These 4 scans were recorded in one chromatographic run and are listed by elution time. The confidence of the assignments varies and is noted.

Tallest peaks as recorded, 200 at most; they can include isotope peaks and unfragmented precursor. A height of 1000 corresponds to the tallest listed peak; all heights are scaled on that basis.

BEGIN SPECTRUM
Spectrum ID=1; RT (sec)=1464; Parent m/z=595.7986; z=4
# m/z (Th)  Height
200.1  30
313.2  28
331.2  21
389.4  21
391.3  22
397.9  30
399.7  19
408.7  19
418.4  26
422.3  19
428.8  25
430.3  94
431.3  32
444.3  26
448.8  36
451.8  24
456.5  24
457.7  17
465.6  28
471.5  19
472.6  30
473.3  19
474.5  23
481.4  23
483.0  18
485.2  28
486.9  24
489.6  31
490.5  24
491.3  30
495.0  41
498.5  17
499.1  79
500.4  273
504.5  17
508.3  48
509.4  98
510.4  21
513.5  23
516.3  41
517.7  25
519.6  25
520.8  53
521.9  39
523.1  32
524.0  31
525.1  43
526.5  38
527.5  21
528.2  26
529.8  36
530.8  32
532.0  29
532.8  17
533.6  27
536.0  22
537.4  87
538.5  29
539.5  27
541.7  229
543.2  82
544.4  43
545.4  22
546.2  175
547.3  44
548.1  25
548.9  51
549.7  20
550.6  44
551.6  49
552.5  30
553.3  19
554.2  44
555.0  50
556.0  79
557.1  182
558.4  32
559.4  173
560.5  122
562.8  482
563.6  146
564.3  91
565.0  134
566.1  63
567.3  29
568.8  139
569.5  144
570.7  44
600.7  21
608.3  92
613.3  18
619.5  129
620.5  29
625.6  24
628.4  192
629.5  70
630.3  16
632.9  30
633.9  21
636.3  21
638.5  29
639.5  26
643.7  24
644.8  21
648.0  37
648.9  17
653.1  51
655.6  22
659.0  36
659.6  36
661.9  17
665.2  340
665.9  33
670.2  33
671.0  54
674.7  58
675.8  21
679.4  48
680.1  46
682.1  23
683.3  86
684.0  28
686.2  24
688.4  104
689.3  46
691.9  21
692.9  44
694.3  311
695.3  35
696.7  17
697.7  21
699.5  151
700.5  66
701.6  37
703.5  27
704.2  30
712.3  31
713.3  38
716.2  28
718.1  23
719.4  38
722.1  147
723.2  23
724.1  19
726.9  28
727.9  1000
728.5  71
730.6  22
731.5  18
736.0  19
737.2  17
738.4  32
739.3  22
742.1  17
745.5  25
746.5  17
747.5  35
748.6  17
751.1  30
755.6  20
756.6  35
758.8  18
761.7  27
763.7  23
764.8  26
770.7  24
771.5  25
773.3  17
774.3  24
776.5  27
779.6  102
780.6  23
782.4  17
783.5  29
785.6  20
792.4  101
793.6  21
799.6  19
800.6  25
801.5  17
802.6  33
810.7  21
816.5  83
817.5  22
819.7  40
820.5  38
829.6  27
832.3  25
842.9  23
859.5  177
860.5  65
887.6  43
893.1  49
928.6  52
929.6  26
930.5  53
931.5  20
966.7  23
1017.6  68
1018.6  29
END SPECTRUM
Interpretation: AQTSHANLRADAEKAQEQQQR [0.98]
Mods: none
Calculated monoisotopic mass: 2379.1639 Da
Precursor mass error: +0.6 ppm
Intensity explained: 22%
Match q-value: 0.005
Identified fragments:
* 200.1 = b2
* 559.4 = y4
* 608.3 = y10^2 or b17^3
* 665.2 = y17^3
* 683.3 = b13^2
* 688.4 = y5
* 689.3 = y5 iso1
* 694.3 = y18^3
* 727.9 = y19^3
* 779.6 = y13^2
* 816.5 = y6
* 817.5 = y6 iso1

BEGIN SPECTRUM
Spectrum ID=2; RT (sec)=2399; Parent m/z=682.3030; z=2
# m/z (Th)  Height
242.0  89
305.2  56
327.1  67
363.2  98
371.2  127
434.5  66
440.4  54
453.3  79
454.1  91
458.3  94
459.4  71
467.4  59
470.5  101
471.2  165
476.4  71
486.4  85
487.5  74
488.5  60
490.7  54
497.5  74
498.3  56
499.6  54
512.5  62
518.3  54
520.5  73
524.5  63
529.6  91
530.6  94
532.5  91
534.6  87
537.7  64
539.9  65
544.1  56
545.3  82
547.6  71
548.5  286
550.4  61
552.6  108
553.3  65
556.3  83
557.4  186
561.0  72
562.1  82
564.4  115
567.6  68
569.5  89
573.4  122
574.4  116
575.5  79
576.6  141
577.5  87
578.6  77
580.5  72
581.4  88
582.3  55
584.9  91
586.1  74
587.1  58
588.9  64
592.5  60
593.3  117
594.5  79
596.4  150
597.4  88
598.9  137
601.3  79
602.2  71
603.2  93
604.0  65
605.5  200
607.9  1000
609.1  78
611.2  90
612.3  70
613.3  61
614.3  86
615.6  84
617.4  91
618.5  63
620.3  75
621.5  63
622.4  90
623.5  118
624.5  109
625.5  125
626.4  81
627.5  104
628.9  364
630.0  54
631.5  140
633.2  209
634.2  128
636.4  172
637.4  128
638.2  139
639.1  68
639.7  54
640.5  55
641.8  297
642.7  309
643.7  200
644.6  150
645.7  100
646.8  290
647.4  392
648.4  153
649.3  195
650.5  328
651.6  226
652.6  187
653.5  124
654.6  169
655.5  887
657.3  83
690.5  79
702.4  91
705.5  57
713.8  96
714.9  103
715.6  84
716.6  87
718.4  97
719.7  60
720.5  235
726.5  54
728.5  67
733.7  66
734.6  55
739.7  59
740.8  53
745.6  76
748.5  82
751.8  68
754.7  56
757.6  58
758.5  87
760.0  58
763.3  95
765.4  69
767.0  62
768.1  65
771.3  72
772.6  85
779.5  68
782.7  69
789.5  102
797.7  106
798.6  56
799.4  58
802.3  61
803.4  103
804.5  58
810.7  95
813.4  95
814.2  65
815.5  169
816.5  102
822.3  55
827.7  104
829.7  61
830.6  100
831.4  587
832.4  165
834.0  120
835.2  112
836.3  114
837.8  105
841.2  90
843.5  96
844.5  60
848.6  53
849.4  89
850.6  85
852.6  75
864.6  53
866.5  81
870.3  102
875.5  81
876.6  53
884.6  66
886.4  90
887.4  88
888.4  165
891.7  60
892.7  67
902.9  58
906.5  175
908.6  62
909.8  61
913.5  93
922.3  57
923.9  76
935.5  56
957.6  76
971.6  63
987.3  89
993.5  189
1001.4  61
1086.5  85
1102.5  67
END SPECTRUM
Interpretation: not identified

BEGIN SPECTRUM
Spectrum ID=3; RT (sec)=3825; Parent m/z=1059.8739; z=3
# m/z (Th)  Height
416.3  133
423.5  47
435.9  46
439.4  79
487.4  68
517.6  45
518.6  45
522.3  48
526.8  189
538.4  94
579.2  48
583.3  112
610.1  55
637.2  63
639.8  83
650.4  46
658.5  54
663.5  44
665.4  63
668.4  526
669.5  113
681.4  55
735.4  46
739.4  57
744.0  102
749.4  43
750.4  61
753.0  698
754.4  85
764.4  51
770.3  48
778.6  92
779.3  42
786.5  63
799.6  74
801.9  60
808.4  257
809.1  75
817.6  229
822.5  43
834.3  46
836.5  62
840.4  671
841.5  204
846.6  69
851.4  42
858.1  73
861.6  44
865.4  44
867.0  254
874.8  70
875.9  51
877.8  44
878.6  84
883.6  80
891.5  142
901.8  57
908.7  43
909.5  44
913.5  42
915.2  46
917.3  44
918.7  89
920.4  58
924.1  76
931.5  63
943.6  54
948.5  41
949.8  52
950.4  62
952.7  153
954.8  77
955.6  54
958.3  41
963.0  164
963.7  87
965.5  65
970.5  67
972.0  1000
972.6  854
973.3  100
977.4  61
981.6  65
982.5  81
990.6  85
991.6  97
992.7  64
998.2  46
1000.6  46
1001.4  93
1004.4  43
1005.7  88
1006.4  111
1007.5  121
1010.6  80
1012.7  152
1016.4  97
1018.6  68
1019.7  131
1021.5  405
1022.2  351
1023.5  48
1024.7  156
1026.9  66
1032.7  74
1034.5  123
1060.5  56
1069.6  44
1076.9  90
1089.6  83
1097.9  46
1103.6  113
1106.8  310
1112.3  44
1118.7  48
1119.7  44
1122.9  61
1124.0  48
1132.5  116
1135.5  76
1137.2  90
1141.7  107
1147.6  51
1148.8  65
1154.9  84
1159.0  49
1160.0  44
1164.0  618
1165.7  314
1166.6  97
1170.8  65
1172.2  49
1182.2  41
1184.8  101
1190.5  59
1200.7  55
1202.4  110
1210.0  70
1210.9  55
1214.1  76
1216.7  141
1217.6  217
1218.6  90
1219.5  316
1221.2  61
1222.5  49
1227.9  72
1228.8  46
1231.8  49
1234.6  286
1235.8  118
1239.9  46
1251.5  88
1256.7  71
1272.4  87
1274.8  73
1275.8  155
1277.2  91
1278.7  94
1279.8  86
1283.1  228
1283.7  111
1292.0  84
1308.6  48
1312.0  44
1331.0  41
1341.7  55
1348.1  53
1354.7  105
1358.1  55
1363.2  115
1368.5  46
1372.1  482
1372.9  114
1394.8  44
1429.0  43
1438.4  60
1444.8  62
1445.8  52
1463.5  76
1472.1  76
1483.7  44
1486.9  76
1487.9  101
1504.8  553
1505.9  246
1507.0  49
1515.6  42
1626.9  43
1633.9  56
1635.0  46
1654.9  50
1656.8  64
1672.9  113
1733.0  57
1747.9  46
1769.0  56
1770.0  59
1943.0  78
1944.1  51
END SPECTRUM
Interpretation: no reliable match

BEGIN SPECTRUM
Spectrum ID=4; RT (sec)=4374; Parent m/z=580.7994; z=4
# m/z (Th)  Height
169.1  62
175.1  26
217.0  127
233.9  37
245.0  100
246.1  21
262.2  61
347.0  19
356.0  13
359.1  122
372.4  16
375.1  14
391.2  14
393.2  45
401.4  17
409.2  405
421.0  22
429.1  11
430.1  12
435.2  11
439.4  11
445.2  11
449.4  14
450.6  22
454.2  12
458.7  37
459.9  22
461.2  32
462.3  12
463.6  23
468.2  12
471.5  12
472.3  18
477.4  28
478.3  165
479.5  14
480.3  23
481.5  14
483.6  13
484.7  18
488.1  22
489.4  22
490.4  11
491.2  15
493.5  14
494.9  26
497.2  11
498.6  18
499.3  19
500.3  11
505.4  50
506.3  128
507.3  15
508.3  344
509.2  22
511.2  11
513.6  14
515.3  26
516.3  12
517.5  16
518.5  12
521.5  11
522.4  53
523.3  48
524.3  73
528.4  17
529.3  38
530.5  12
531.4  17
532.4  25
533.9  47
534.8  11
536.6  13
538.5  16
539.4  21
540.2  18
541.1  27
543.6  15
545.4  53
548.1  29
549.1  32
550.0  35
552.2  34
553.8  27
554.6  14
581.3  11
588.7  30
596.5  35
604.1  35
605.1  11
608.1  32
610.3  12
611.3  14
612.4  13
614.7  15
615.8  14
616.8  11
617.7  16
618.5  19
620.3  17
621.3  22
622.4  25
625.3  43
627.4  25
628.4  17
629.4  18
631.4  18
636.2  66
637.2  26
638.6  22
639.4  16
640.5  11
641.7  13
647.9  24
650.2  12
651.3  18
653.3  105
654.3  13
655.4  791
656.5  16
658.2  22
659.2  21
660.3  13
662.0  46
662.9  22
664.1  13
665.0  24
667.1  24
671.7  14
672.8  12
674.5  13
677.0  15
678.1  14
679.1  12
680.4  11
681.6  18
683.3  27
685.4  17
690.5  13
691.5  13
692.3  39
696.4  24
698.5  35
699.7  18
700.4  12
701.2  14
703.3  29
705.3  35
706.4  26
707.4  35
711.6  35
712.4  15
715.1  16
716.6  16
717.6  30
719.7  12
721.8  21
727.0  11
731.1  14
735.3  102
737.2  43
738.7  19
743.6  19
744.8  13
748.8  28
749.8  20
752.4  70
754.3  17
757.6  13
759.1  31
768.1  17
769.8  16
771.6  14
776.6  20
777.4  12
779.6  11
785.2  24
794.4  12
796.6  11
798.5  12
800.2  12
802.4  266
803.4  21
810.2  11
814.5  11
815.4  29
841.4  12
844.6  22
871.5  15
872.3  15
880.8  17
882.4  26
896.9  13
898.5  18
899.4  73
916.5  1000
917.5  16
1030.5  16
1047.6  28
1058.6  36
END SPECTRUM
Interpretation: EDFPQAAKQIKDGVTMAPAFR [0.70] or another sequence or form [0.30]
Identified fragments:
* 175.1 = y1
* 217.0 = a2
* 245.0 = b2
* 393.2 = y3
* 508.3 = b9^2
* 653.3 = y12^2
* 692.3 = y6

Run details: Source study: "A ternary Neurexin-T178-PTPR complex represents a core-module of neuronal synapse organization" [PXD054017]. The study's record names Mus musculus and Rattus norvegicus. Experimental condition: material: brain membrane fraction; treatment: affinity purification with anti-GBRG2; method: Orbitrap Elite, CID top10. The digest was prepared with trypsin. Expect fragment mass errors of up to 0.5 m/z.